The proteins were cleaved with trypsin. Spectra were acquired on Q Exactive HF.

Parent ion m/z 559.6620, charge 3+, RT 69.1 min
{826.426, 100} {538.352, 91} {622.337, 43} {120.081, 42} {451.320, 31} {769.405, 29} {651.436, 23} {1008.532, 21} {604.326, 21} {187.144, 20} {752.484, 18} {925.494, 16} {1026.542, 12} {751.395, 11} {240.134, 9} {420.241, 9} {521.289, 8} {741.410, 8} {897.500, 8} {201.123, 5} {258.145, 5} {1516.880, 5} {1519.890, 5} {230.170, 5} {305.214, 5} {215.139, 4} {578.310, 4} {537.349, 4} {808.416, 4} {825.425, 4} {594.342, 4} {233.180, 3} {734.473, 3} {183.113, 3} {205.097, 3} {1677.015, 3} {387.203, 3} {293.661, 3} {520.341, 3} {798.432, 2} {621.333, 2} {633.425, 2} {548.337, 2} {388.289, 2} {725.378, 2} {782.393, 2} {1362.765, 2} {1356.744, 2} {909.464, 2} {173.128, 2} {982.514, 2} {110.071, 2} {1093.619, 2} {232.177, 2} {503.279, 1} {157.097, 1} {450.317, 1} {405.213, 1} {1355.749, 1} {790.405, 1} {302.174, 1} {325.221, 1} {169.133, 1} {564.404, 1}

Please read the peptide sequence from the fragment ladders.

A precursor at m/z 559.6620 with charge 3+ means a neutral mass of 1675.964 Da.

y series, read from the C-terminus, beginning at water plus a proton (19.018):
y1 451.320: +432.302 = K(+304.21)
y2 538.352: +87.032 = S
y3 651.436: +113.084 = L/I
y4 752.484: +101.048 = T
The last y ion falls 924.49 short of MH+, which corresponds to a gap (residues unknown)

b ions in order from the N-terminus, measured from a proton (1.007):
b1 420.241: +419.234 = D with the terminal +304.21
b2 521.289: +101.048 = T
b3 622.337: +101.048 = T
b4 769.405: +147.068 = F
b5 826.426: +57.021 = G
b6 925.494: +99.068 = V
b7 1026.542: +101.048 = T
Difference between MH+ less water and the last b ion: 632.42 = a gap (residues unknown)

The peptide comes out as [TMTpro]-DTTFGVTLSK[TMTpro], calculated mass 1675.964 Da. The mass differences alone cannot distinguish L from I.

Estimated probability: 99%
Peak annotations:
ion	m/z
immonium F	120.081
internal GV	157.097
internal VT-CO	173.128
internal VT-H2O	183.113
internal TL-CO	187.144
internal VT	201.123
internal FG	205.097
internal TL	215.139
internal GVT-H2O	240.134
internal GVT	258.145
internal TLS	302.174
whole tag	305.214
internal TFGV	405.213
b1	420.241
y1	451.320
b2-H2O	503.279
y2-H2O	520.341
b2	521.289
y2	538.352
a3	594.342
b3-H2O	604.326
b3	622.337
y3-H2O	633.425
y3	651.436
y4-H2O	734.473
a4	741.410
b4-H2O	751.395
y4	752.484
b4	769.405
a5	798.432
b5-H2O	808.416
b5	826.426
a6	897.500
b6	925.494
b7-H2O	1008.532
b7	1026.542